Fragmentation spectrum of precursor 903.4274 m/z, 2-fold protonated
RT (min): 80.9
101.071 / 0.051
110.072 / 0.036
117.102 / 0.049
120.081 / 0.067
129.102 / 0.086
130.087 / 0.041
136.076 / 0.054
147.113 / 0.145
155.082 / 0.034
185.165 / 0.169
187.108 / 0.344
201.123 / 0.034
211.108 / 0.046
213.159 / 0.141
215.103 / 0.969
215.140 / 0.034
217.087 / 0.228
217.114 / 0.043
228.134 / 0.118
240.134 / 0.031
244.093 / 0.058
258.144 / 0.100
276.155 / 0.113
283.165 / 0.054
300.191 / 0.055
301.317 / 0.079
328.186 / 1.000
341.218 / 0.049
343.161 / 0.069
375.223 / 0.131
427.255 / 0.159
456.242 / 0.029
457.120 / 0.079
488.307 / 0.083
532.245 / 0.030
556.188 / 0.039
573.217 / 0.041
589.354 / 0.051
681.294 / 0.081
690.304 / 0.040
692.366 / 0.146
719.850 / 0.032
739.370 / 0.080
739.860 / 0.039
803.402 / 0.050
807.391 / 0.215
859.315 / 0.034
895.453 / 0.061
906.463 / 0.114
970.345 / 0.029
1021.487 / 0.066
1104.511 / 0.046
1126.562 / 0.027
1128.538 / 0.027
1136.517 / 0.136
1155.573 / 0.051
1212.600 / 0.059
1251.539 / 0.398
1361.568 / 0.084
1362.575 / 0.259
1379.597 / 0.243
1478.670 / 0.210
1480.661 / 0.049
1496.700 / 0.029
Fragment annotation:
- 147.113: y1 +K
- 276.155: y2 +E
- 375.223: y3 +V
- 488.307: y4 +L
- 589.354: y5 +T
- 692.366: y6 +C
- 807.391: y7 +D
- 906.463: y8 +V
- 1021.487: y9 +D
- 1136.517: y10 +D
- 1251.539: y11 +D
- 1379.597: y12 +Q
- 690.304: y12^2
- 1478.670: y13 +V
- 215.103: b2 +DV
- 328.186: b3 +I
- 427.255: b4 +V
- 129.102: y1-18
- 130.087: y1-17
- 258.144: y2-18
- 1362.575: y12-17
- 681.294: y12-18^2
- 187.108: a2
- 300.191: a3
- 185.165: int. VI-28
- 213.159: int. VI
- 215.140: int. TL
- 228.134: int. VQ
- 244.093: int. QD
- 341.218: int. IVQ
- 343.161: int. VQD
- 456.242: int. IVQD
- 101.071: immonium Q
Peptide call: DVIVQDDDVDCTLVEK
Est. probability: 0.99
Mods: none | Calculated monoisotopic mass: 1804.8401 Da | Error: +0.1 ppm | Share of listed intensity explained: 78% | Cleavages seen: 14 of 15 | Protein match: Protein kinase C gamma type (Prkcg, P63318) | Position in protein: 385-400 | Neutral mass: 1804.840 Da | Order not fixed by the main ion series: D1-V2

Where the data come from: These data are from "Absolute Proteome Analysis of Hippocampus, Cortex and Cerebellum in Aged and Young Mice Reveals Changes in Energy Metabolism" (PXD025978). Sample: Mus musculus. Conditions of this sample: strain: C57BL/10J; extract: SDS lysate, MED FASP LysC and trypsin digest. The protein sample was treated with trypsin for digestion. Acquisition: HCD on Q Exactive HF.